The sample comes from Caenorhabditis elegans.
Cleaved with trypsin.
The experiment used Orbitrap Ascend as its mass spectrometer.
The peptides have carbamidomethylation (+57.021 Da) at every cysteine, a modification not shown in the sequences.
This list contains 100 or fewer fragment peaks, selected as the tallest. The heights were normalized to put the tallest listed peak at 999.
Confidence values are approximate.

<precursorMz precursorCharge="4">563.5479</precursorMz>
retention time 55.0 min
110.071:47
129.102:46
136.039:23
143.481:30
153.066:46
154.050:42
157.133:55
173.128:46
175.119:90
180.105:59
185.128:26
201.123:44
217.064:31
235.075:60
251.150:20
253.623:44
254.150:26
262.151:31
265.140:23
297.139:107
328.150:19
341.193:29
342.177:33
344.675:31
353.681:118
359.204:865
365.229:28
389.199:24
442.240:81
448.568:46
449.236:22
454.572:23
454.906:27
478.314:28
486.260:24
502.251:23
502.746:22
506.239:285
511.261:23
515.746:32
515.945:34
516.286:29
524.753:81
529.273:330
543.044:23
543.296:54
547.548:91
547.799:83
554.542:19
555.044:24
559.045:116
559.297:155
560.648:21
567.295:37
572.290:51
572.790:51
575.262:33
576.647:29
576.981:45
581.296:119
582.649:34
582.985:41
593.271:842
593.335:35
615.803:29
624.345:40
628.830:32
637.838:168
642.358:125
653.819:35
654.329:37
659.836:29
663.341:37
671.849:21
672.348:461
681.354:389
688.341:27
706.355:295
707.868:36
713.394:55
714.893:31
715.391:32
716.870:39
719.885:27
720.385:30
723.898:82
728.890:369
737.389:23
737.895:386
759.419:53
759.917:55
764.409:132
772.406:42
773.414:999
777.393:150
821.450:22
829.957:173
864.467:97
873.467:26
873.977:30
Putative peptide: KVHIN(deam)GCHTLLSLALSM(ox)PSR
Posterior probability: 98%
Mods: deamidation on N5 and oxidation on M17; Formula: C96H163N29O29S2; Calculated monoisotopic mass: 2250.1613 Da; Error: +0.5 ppm; Intensity explained: 86%; Bond coverage: 14 of 19; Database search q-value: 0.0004; Protein match: Condensin complex subunit dpy-26 (dpy-26, G5EGE9); Position in protein: 1123-1142; Organism: Caenorhabditis elegans; Neutral mass: 2250.162 Da; Order taken from the database: K1-H3, G6-T9
Matched peaks: imm(H) at 110.071, LA-CO internal at 157.133, LS-CO internal at 173.128, y1 at 175.119, y3++ at 180.105, LA internal at 185.128, LS internal at 201.123, SM(ox)-H2O internal at 217.064, SM(ox) internal at 235.075, HI internal at 251.150, y4++ at 253.623, y2 at 262.151, y5-CH4SO++ at 265.140, y5++ at 297.139, y3-H2O at 341.193, y3-NH3 at 342.177, y6-H2O++ at 344.675, y6++ at 353.681, y3 at 359.204, b3 at 365.229, y7++ at 389.199, y4-CH4SO at 442.240, b12+++ at 454.572, b12+++ isotope at 454.906, b4 at 478.314, y4 at 506.239, b9-H2O++ at 515.746, b14+++ at 515.945, b9++ at 524.753, y5-CH4SO at 529.273, prec-CH4SO++++ at 547.548, prec-CH4SO++++ isotope at 547.799, prec-H2O++++ at 559.045, prec-H2O++++ isotope at 559.297, b10-H2O++ at 572.290, b10-H2O++ isotope at 572.790, y5-H2O at 575.262, b10++ at 581.296, b16+++ at 582.649, b16+++ isotope at 582.985, y5 at 593.271, b5 at 593.335, b11-H2O++ at 628.830, b11++ at 637.838, y6-CH4SO at 642.358, b12-H2O++ at 672.348, b12++ at 681.354, y6-H2O at 688.341, y6 at 706.355, y7-CH4SO at 713.394, b13-H2O++ at 728.890, b13++ at 737.895, b14-H2O++ at 764.409, b14++ at 773.414, y7 at 777.393, b15-NH3++ at 821.450, b15++ at 829.957, b16-H2O++ at 864.467, b16++ at 873.467, b16++ isotope at 873.977